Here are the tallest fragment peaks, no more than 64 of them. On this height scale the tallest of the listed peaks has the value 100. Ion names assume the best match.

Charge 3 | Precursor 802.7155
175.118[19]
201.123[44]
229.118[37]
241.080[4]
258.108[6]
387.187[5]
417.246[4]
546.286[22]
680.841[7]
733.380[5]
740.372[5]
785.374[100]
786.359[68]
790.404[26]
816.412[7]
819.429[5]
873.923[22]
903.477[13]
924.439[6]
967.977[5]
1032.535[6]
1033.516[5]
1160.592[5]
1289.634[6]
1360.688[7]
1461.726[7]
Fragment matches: 733.380 y6; 790.404 y7 +G; 903.477 y8 +L; 1032.535 y9 +E; 1160.592 y10 +Q; 1289.634 y11 +E; 1360.688 y12 +A; 680.841 y12(2+); 1461.726 y13 +T; 816.412 y15(2+) +GL; 873.923 y16(2+) +N(deam); 924.439 y17(2+) +T; 967.977 y18(2+) +S; 229.118 b2 +VE; 387.187 y3-NH3; 201.123 a2; 258.108 int(EQ)
Ranking:
1. VEENSTN(deam)GLTAEQELGSNKQEK (98%)
Modifications: deamidation on N7
Formula: C97H160N28O43
Calculated mass: 2405.1194 Da
Error: +2.2 ppm
Explained intensity: 48%
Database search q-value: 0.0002
From protein: Peroxisomal membrane protein PEX30 (PEX30, Q06169)
Protein positions: 430-451
Organism: Saccharomyces cerevisiae
Precursor neutral mass: 2405.125 Da
Stretches of unproven order: V1-E2, E3-N4, G8-L9, S17-K22

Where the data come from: The sample was prepared from Saccharomyces cerevisiae. Experimental condition: material: whole cell lysate, affinity pulldown eluate; medium: YPD; time: mid-exponential phase. Proteins were proteolysed with trypsin. MS/MS acquired on Q Exactive.